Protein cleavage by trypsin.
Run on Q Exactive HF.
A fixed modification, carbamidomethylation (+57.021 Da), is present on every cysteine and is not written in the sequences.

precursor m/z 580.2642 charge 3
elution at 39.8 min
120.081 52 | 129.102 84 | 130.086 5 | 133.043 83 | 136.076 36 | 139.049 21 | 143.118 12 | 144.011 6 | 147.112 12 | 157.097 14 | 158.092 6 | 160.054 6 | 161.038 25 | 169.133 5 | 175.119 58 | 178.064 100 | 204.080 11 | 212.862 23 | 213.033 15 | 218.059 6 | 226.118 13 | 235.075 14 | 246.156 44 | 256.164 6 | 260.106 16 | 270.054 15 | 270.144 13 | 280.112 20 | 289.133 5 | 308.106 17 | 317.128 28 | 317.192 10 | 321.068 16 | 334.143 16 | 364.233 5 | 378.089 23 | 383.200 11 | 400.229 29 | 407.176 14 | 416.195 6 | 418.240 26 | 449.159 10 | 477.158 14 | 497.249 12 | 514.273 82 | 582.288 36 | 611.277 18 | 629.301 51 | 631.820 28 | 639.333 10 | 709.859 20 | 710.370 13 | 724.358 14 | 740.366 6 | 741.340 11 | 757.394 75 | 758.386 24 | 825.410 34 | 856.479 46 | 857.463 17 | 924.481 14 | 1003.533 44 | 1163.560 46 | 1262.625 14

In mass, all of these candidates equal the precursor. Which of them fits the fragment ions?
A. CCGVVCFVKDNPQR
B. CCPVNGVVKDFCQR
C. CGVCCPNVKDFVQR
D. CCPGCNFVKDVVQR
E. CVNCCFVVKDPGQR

A, which is CCGVVCFVKDNPQR.

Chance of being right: 99%
Annotated peaks:
120.081  immonium F
129.102  internal-GV-CO
133.043  a1
157.097  internal-GV
158.092  y1-NH3
175.119  y1
218.059  internal-CG
226.118  internal-PQ
256.164  internal-GVV
260.106  internal-VC
280.112  internal-CF-CO
308.106  internal-CF
317.128  internal-CGV
321.068  b2
378.089  b3
383.200  y3-NH3
400.229  y3
407.176  internal-VCF
416.195  internal-CGVV
477.158  b4
497.249  y4-NH3
514.273  y4
582.288  y9++
629.301  y5
631.820  y10++
709.859  y12++
740.366  y6-NH3
757.394  y6
1003.533  y8
1163.560  y9
1262.625  y10